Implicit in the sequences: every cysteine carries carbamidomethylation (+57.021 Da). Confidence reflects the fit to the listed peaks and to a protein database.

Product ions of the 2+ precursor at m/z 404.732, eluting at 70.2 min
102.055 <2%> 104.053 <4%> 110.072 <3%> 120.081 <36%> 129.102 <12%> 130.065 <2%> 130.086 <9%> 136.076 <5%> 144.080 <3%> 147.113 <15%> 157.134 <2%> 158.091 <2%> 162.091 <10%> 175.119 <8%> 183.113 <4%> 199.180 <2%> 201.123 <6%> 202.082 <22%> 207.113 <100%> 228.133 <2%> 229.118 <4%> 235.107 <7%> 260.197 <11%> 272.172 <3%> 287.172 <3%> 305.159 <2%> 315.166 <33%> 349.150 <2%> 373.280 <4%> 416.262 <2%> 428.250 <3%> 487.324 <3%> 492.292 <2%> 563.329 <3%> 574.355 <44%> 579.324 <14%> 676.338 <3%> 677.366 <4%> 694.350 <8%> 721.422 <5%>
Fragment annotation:
mz,ion
120.081,immonium F
129.102,y1-18
130.086,y1-17
147.113,y1
202.082,int SN
207.113,a2
228.133,int NL
235.107,b2
260.197,y2
315.166,int SNL
349.150,int FSN
373.280,y3
428.250,int SNLI
487.324,y4
574.355,y5
721.422,y6
Best hit: SFSNLIK, 0.99
Molecular formula: C37H61N9O11
Calculated mass: 807.4491 Da
Intensity explained: 75%
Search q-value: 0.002

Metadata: Taxon: Mus musculus. Recorded for this sample: genotype: wild type; material: intestine; extract: integral membrane fraction (carbonate-extracted); time: adult. The protease used was trypsin.